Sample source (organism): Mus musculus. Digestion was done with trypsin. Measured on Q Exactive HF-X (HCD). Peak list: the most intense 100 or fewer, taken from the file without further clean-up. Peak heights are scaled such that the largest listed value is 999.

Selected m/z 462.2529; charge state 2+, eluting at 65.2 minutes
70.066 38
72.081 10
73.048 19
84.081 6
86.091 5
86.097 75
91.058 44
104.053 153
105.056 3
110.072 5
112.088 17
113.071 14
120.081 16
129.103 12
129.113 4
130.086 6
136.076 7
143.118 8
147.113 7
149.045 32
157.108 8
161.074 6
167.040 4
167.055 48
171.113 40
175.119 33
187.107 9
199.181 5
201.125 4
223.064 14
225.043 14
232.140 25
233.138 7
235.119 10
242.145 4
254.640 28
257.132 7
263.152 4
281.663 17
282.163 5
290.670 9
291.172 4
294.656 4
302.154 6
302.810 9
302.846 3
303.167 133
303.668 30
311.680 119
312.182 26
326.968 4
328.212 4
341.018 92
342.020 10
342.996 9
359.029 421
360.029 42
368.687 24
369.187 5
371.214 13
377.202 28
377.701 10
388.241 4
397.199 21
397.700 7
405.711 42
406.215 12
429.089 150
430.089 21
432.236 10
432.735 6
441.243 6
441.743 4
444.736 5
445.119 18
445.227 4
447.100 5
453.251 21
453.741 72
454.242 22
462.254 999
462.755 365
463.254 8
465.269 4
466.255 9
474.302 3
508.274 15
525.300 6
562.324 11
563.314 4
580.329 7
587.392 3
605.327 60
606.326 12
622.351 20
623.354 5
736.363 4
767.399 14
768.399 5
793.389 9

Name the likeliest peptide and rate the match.
LGMPHRGR
Reliability: 95%

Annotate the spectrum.
70.066 immonium P, 86.097 immonium L/I, 104.053 immonium M, 105.056 immonium M 13C, 110.072 immonium H, 112.088 immonium R-NH3, 129.113 immonium R, 143.118 a2, 157.108 y1-H2O, 171.113 b2, 175.119 y1, 232.140 y2, 235.119 PH internal, 254.640 y4-NH3^2+, 263.152 y4^2+, 302.154 b3, 303.167 y5-NH3^2+, 303.668 y5-NH3^2+ 13C, 311.680 y5^2+, 312.182 y5^2+ 13C, 368.687 y6-NH3^2+, 369.187 y6-NH3^2+ 13C, 371.214 y3-NH3, 377.202 y6^2+, 377.701 y6^2+ 13C, 388.241 y3, 397.199 y7-NH3^2+, 397.700 y7-NH3^2+ 13C, 405.711 y7^2+, 406.215 y7^2+ 13C, 453.251 precursor-H2O^2+, 453.741 precursor-NH3^2+, 454.242 precursor-NH3^2+ 13C, 462.254 precursor^2+, 462.755 precursor^2+ 13C, 463.254 precursor^2+ 13C2, 508.274 y4-NH3, 525.300 y4, 605.327 y5-NH3, 606.326 y5-NH3 13C, 622.351 y5, 623.354 y5 13C, 736.363 y6-NH3, 793.389 y7-NH3

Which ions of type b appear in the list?
b2 and b3.

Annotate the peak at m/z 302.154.
m/z 302.154, ion b3, the first 3 residues (LGM), charge 1+.

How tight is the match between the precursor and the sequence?
Computed m/z 462.2532, giving -0.7 ppm error.